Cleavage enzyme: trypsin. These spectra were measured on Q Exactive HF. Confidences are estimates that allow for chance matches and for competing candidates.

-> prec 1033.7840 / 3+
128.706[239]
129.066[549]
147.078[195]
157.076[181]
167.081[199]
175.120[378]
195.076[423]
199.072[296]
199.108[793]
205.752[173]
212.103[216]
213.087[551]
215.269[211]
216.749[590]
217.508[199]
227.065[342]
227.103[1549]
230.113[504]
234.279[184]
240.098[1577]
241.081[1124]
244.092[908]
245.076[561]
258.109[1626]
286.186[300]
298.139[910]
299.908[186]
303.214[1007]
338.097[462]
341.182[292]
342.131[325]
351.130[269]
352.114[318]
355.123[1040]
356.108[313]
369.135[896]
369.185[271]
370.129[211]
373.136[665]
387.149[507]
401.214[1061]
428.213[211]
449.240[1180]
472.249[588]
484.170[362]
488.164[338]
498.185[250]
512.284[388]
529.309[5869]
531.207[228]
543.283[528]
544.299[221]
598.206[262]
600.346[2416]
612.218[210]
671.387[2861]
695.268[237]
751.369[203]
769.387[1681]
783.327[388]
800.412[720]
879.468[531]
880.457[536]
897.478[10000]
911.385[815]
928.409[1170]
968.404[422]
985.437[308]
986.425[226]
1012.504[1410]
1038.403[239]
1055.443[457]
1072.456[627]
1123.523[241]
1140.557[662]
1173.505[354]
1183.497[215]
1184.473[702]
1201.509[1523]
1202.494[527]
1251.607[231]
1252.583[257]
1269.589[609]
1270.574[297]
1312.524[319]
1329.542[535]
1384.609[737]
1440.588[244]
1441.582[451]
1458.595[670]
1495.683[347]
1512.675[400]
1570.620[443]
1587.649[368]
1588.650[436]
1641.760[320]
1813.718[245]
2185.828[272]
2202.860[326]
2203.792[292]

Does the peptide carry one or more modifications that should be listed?
No, none to report.

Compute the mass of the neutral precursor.
Take the m/z, subtract 1.00728, multiply what remains by 3, and you get 3098.330 Da.

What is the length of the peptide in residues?
Length: 26 residues.

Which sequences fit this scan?
1. QEQEREQGSEQEEQDEQDPEAAPERK (99%)

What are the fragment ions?
897.478 [y8] | 529.309 [y4] | 671.387 [y6] | 600.346 [y5] | 258.109 [b2] | 240.098 [b2-H2O] | 227.103 [PE internal] | 1201.509 [b10] | 1012.504 [y9] | 449.240 [y8²⁺] | 928.409 [b7] | 241.081 [b2-NH3] | 355.123 [EQD-H2O internal] | 303.214 [y2] | 298.139 [PEA internal] | 244.092 [QD internal] | 369.135 [b3-NH3] | 911.385 [b7-NH3] | 199.108 [PE-CO internal] | 1384.609 [y12] | 800.412 [y7] | 1184.473 [b10-NH3] | 1458.595 [b12] | 373.136 [EQD internal] | 1140.557 [y10] | 1072.456 [b9] | 1269.589 [y11] | 245.076 [DE internal] | 213.087 [DP internal] | 880.457 [y8-NH3] | 1329.542 [b11] | 879.468 [y8-H2O] | 387.149 [EQE internal] | 230.113 [a2] | 1055.443 [b9-NH3] | 1441.582 [b12-NH3] | 1570.620 [b13-NH3] | 1588.650 [b13 iso1] | 968.404 [b8-NH3] | 1512.675 [y13] | 512.284 [y4-NH3] | 783.327 [b6-NH3] | 1587.649 [b13] | 1173.505 [a10] | 1495.683 [y13-NH3] | 227.065 [DE-H2O internal] | 488.164 [DEQD internal] | 2202.860 [b18] | 342.131 [DPE internal] | 1641.760 [y14] | 1312.524 [b11-NH3] | 985.437 [b8] | 286.186 [y2-NH3] | 2185.828 [b18-NH3] | 1252.583 [y11-NH3] | 498.185 [b4-NH3] | 1813.718 [b15-NH3] | 1440.588 [b12-H2O] | 1123.523 [y10-NH3] | 1251.607 [y11-H2O] | 1183.497 [b10-H2O]

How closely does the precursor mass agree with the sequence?
The theoretical value, m/z 1033.7838, yields a relative error of +0.2 ppm.